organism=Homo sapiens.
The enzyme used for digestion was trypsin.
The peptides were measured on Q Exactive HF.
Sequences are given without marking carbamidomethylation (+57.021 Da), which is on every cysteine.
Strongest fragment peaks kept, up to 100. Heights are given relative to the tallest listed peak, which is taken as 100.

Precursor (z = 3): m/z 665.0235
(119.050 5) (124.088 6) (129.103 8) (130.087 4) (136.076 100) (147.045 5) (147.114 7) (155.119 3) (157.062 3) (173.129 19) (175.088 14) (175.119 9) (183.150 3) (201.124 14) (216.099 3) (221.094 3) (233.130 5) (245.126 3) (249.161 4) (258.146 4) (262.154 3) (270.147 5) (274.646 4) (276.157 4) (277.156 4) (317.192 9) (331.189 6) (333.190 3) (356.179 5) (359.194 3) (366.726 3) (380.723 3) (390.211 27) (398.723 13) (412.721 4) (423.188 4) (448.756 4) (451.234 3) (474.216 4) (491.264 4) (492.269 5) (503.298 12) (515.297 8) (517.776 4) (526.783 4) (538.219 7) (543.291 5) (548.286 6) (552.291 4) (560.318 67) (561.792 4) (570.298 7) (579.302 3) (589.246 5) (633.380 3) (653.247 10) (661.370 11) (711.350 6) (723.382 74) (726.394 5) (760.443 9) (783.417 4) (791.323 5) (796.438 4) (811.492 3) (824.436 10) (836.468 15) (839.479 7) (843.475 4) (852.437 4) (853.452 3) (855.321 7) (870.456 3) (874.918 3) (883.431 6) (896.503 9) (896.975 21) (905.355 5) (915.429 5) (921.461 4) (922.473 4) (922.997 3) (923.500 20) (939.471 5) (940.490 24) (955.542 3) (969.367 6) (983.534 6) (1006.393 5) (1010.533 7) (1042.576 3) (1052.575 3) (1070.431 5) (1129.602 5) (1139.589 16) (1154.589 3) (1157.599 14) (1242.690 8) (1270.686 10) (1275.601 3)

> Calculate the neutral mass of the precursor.
A neutral mass of 1992.049 Da follows from (m/z − 1.00728) × 3.

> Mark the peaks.
175.119	y_1
262.154	y_2
333.190	y_3
390.211	y_4
503.298	y_5
560.318	y_6
723.382	y_7
836.468	y_8
923.500	y_9
1010.533	y_10
1154.589	y_12
853.452	y_18(2+)
896.975	y_19(2+)
940.490	y_20(2+)
201.124	b_2
359.194	b_4
515.297	b_5
726.394	b_8
839.479	b_9
896.503	b_10
448.756	b_10(2+)
983.534	b_11
492.269	b_11(2+)
1157.599	b_13
579.302	b_13(2+)
1270.686	b_14
245.126	y_2-17
543.291	y_6-17
270.147	b_3-18
526.783	b_12-18(2+)
1139.589	b_13-18
570.298	b_13-18(2+)
173.129	a_2
955.542	a_11
1129.602	a_13
1242.690	a_14
216.099	internal GAS
221.094	internal YG
249.161	internal LY-28
258.146	internal LGS
277.156	internal LY
136.076	Imm-Y

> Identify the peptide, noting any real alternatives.
LSSARPGGLGSSSLYGLGASR (confidence 99%)

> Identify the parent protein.
Keratin, type II cytoskeletal 7 (KRT7, P08729), residues 26 to 46.

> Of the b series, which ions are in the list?
b2, b4, b5, b8, b9, b10, b11, b13 and b14.

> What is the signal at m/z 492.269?
The peak at m/z 492.269 is the ion b_11(2+), which here means the first 11 residues (LSSARPGGLGS), charge 2+.

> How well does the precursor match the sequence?
Since the calculated m/z is 665.0202, the error works out to +4.9 ppm.